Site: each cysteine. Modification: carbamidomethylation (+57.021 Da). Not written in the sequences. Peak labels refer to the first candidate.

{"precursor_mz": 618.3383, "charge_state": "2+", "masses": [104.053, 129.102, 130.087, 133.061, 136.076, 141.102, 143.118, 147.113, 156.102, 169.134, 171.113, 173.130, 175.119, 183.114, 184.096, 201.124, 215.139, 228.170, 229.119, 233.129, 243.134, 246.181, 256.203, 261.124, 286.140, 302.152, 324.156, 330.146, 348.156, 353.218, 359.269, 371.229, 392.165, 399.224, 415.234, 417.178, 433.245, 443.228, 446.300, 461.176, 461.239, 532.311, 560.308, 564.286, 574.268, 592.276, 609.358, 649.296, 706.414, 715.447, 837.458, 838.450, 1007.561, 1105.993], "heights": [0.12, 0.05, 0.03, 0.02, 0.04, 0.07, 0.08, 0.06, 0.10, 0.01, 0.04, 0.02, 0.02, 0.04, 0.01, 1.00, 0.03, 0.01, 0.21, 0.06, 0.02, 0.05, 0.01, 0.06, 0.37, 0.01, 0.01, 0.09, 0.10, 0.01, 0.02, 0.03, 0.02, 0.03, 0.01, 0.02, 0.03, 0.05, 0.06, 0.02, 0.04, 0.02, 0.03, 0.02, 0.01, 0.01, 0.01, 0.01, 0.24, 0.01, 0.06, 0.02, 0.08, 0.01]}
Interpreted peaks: 147.113 y1, 246.181 y2, 359.269 y3, 446.300 y4, 609.358 y5, 706.414 y6, 837.458 y7, 1007.561 y9, 229.119 b2, 286.140 b3, 399.224 b4, 129.102 y1-H2O, 130.087 y1-NH3, 228.170 y2-H2O, 201.124 a2, 371.229 a4, 143.118 IG-CO internal, 171.113 IG internal, 233.129 PY-CO internal, 261.124 PY internal, 302.152 GLM internal, 330.146 PYS-H2O internal, 348.156 PYS internal, 392.165 MPY internal, 415.234 IGLM internal, 461.239 PYSI internal, 560.308 PYSIV internal, 104.053 imm M, 136.076 imm Y
Top hit: DIGLMPYSIVK
Certainty: 99%
Modified residues: none
Formula: C57H94N12O16S
Theoretical neutral mass: 1234.6631 Da
Explained intensity: 83%
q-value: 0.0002

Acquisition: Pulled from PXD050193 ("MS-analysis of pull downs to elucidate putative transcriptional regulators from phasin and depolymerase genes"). The sample analysed here came from Cupriavidus necator H16. Promoter pull-down assays with crude protein extracts of a Ralstonia eutropha (Cupriavidus necator) H16-derived PHA copolymer-producing strain were used to find putative transcriptional regulators of the phasin gene phaP1 and the depolymerase genes phaZ3 and phaZ5. Extracts came from the growth phase (24 h, basal PHA) and the PHA-accumulation phase (72 h) on canola oil. Experimental condition: strain: Re2058/pCB113 (derived from H16); material: promoter pull-down eluate from crude protein extract; medium: mineral salts medium with canola oil and urea; treatment: promoter DNA pull-down. Peptides were generated by digestion with trypsin. Instrument of acquisition: Q Exactive HF. The peak lists were processed by MaxQuant, which moves fragments of known charge to their 1+ m/z.